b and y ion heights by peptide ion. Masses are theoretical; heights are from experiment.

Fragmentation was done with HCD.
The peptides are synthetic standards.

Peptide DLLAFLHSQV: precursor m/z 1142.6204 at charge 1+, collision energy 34
229.118 ... 18 b2
246.145 ... 4 y2
333.177 ... 7 y3
342.202 ... 46 b3
413.239 ... 76 b4
470.236 ... 100 y4
560.308 ... 61 b5
583.320 ... 24 y5
673.392 ... 25 b6
730.388 ... 13 y6
801.425 ... 9 y7
810.451 ... 34 b7
897.483 ... 22 b8
914.509 ... 10 y8
1025.542 ... 11 b9
1027.594 ... 3 y9

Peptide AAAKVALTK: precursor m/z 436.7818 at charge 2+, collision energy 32
143.081 ... 87 b2
147.113 ... 66 y1
248.160 ... 72 y2
330.226 ... 29 y6^2
361.245 ... 28 y3
365.745 ... 81 y7^2
401.263 ... 81 y8^2
432.282 ... 48 y4
441.282 ... 27 b5
531.350 ... 100 y5
659.445 ... 58 y6
730.482 ... 85 y7

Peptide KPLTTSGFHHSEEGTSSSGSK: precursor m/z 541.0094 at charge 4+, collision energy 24
147.113 ... 3 y1
226.155 ... 3 b2
233.119 ... 3 y5^2
276.635 ... 16 y6^2
291.166 ... 7 y3
327.159 ... 12 y7^2
355.669 ... 4 y8^2
378.198 ... 21 y4
420.191 ... 2 y9^2
440.287 ... 3 b4
441.554 ... 17 b12^3
465.230 ... 39 y5
484.569 ... 30 b13^3
503.576 ... 34 b14^3
511.890 ... 2 y15^3
537.258 ... 100 b15^3
540.901 ... 5 y16^3
552.262 ... 72 y6
553.791 ... 6 b10^2
566.269 ... 3 b16^3
597.307 ... 3 b11^2
645.961 ... 2 y19^3
653.310 ... 18 y7
661.828 ... 18 b12^2
665.287 ... 7 y13^2
672.308 ... 10 b20^3
678.312 ... 25 y20^3
685.388 ... 5 b7
710.332 ... 20 y8
726.349 ... 20 b13^2
738.821 ... 3 y14^2
754.860 ... 43 b14^2
767.332 ... 10 y15^2
805.384 ... 17 b15^2
810.848 ... 4 y16^2
839.374 ... 7 y9
848.900 ... 5 b16^2
911.896 ... 5 y18^2
968.417 ... 2 y10

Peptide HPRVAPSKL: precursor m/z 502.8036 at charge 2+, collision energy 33
235.119 ... 11 b2
260.197 ... 21 y2
329.693 ... 10 b6^2
373.209 ... 14 b7^2
437.256 ... 100 b8^2
444.282 ... 16 y4
561.326 ... 51 b5
745.410 ... 32 b7
867.541 ... 83 y8
873.505 ... 9 b8

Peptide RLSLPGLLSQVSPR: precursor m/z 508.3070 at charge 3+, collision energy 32
175.119 ... 5 y1
272.172 ... 9 y2
284.184 ... 2 b5^2
293.669 ... 1 y5^2
312.695 ... 3 b6^2
337.185 ... 3 y6^2
357.224 ... 2 b3
359.204 ... 34 y3
369.237 ... 9 b7^2
425.779 ... 4 b8^2
458.272 ... 51 y4
469.295 ... 5 b9^2
470.309 ... 17 b4
527.306 ... 1 y10^2
586.331 ... 30 y5
624.383 ... 76 b6
673.363 ... 91 y6
737.467 ... 100 b7
786.447 ... 21 y7
850.551 ... 16 b8
937.583 ... 4 b9
956.552 ... 3 y9
1065.641 ... 4 b10

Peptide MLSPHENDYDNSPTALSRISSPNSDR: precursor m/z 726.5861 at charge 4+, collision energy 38
175.119 ... 69 y1
245.132 ... 18 b2
290.146 ... 3 y2
294.640 ... 2 y5^2
332.164 ... 6 b3
377.178 ... 4 y3
491.221 ... 3 y4
500.930 ... 2 y14^3
516.265 ... 2 y9^2
559.781 ... 10 y10^2
566.276 ... 5 b5
588.274 ... 15 y5
616.323 ... 17 y11^2
651.842 ... 37 y12^2
675.306 ... 9 y6
695.318 ... 4 b6
702.365 ... 50 y13^2
750.892 ... 100 y14^2
762.338 ... 20 y7
794.408 ... 18 y15^2
809.361 ... 2 b7
825.709 ... 2 y22^3
851.429 ... 20 y16^2
875.422 ... 13 y8
908.943 ... 7 y17^2
924.388 ... 6 b8
990.474 ... 5 y18^2
1047.988 ... 2 y19^2
1087.451 ... 3 b9
1105.009 ... 4 y20^2
1169.531 ... 4 y21^2
1202.478 ... 5 b10
1238.060 ... 1 y22^2
1316.521 ... 1 b11

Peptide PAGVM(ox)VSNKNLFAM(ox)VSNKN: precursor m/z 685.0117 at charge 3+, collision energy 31
131.081 ... 12 y2^2
133.061 ... 65 y1
169.097 ... 60 b2
226.119 ... 100 b3
261.156 ... 32 y2
325.187 ... 81 b4
354.671 ... 4 y6^2
375.199 ... 22 y3
390.189 ... 3 y7^2
450.734 ... 7 b9^2
462.231 ... 40 y4
463.724 ... 3 y8^2
472.222 ... 40 b5
507.755 ... 28 b10^2
520.266 ... 3 y9^2
561.299 ... 22 y5
564.298 ... 28 b11^2
571.291 ... 43 b6
637.832 ... 13 b12^2
641.335 ... 10 y11^2
658.323 ... 32 b7
673.350 ... 22 b13^2
698.356 ... 9 y12^2
708.334 ... 26 y6
741.872 ... 12 y13^2
746.868 ... 13 b14^2
779.372 ... 44 y7
796.402 ... 7 b15^2
839.918 ... 7 b16^2
864.924 ... 16 y15^2
896.940 ... 4 b17^2
900.461 ... 16 b9
914.458 ... 6 y16^2
926.440 ... 40 y8
942.969 ... 21 y17^2
960.987 ... 3 b18^2
978.487 ... 18 y18^2
1014.504 ... 4 b10
1039.524 ... 10 y9
1127.588 ... 6 b11
1153.567 ... 9 y10
1274.656 ... 3 b12

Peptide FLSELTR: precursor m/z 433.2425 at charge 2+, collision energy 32
175.119 ... 8 y1
261.160 ... 7 b2
276.167 ... 3 y2
389.251 ... 11 y3
518.293 ... 7 y4
605.325 ... 100 y5
718.409 ... 15 y6

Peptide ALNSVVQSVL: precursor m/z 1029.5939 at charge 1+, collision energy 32
185.128 ... 19 b2
231.170 ... 4 y2
299.171 ... 44 b3
318.202 ... 7 y3
386.203 ... 77 b4
446.261 ... 18 y4
485.272 ... 100 b5
545.329 ... 7 y5
584.340 ... 46 b6
712.399 ... 14 b7
799.431 ... 18 b8

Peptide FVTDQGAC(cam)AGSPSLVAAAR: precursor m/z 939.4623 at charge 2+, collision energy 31
175.119 ... 16 y1
246.156 ... 12 y2
247.144 ... 34 b2
317.193 ... 16 y3
348.192 ... 11 b3
388.230 ... 43 y4
463.219 ... 8 b4
487.299 ... 18 y5
591.277 ... 8 b5
600.383 ... 6 y6
648.299 ... 5 b6
687.415 ... 3 y7
708.357 ... 2 y15^2
719.336 ... 6 b7
784.468 ... 86 y8
816.394 ... 2 y17^2
871.500 ... 29 y9
879.367 ... 2 b8
928.521 ... 100 y10
950.404 ... 2 b9
999.558 ... 63 y11
1007.425 ... 1 b10
1094.457 ... 1 b11
1159.589 ... 80 y12
1230.626 ... 27 y13
1287.647 ... 73 y14
1415.706 ... 12 y15
1530.733 ... 7 y16
1631.781 ... 7 y17
1632.769 ... 6 b17